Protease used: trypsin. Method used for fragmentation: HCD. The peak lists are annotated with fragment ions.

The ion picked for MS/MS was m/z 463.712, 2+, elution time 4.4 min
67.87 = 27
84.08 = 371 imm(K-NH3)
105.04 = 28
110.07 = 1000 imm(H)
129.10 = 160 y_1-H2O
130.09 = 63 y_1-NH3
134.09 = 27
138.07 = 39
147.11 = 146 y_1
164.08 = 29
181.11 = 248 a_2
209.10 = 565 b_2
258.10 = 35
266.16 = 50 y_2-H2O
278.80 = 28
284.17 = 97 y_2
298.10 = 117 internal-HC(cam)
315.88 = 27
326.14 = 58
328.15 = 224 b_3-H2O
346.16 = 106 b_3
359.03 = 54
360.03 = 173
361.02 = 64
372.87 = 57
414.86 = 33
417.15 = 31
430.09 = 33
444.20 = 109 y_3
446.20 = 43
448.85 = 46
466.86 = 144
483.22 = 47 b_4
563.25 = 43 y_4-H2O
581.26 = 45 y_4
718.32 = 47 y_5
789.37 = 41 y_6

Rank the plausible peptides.
HAHHC(cam)HK - very high, 99%

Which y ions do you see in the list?
y1, y2, y3, y4, y5 and y6.

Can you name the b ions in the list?
b2, b3 and b4.